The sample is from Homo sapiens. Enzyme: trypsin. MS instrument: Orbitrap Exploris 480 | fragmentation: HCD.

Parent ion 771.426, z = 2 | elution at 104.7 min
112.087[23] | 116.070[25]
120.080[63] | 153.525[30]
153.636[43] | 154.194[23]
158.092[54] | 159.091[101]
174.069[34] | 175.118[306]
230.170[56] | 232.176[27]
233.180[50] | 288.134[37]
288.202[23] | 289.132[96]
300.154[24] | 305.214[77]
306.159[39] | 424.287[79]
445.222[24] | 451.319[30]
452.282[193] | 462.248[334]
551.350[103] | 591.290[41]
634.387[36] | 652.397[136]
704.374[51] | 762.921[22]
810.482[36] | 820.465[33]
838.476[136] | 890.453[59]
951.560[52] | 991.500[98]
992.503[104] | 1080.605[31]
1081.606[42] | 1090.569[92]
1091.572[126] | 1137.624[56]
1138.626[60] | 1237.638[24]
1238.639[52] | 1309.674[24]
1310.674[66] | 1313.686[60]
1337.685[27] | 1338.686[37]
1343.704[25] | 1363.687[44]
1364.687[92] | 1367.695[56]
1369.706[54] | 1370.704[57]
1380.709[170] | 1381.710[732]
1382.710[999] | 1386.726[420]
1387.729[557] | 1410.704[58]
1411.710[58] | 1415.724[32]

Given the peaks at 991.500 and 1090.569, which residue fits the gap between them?
Taking the difference yields 99.069, in agreement with valine (V), residue mass 99.068.

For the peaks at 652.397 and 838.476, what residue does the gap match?
gap=186.079; residue=tryptophan (W); residue mass=186.079

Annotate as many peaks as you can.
{"175.12": "y1", "306.16": "y2", "462.25": "y4", "591.29": "y5", "704.37": "y6", "890.45": "y7", "991.50": "y8", "1090.57": "y9", "452.28": "b1", "551.35": "b2", "652.40": "b3", "838.48": "b4", "951.56": "b5", "1080.61": "b6", "1137.62": "b7", "158.09": "y1-NH3", "289.13": "y2-NH3", "445.22": "y4-NH3", "634.39": "b3-H2O", "820.47": "b4-H2O", "424.29": "a1", "810.48": "a4", "300.15": "int IEG", "112.09": "immonium R-NH3", "120.08": "immonium F", "159.09": "immonium W", "305.21": "tag ion", "992.50": "y8 isotope", "1081.61": "b6 isotope", "1138.63": "b7 isotope"}

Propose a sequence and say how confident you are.
(tmtpro)-FVTWIEGVMR, 99%

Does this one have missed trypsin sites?
No missed sites.

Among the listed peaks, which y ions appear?
y1, y2, y4, y5, y6, y7, y8 and y9.

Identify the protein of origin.
Plasminogen (PLG, P00747), residues 799 to 808.